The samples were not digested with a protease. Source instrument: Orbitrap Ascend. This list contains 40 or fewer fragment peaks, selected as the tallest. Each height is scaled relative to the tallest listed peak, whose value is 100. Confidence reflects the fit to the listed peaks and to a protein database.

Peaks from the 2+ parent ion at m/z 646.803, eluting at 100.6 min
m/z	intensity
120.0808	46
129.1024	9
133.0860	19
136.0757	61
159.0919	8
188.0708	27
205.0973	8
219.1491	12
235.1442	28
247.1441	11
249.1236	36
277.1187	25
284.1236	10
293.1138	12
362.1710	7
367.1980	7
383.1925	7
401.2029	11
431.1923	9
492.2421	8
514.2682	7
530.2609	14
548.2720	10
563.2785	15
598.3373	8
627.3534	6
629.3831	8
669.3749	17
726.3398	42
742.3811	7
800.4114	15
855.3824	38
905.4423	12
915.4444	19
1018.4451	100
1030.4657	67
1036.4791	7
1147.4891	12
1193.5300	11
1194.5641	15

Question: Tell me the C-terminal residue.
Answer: L/I (leucine or isoleucine).

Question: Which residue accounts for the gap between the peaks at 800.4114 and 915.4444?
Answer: They sit 115.0330 apart, and that matches aspartate (D) (residue mass 115.0269).

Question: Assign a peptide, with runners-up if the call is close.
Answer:
1. VYDDMAFRYL [secure, 99%]

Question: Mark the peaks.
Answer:
* 598.3373 = y(4)
* 669.3749 = y(5)
* 800.4114 = y(6)
* 915.4444 = y(7)
* 1030.4657 = y(8)
* 1193.5300 = y(9)
* 235.1442 = a(2)
* 120.0808 = immonium F
* 136.0757 = immonium Y
Probable second peptide in the scan: FEYEYAMRW [z=2] - y(1) 205.0973, b(2) 277.1187, y(3) 492.2421, y(4) 563.2785, y(5) 726.3398, y(6) 855.3824, y(7) 1018.4451, y(8) 1147.4891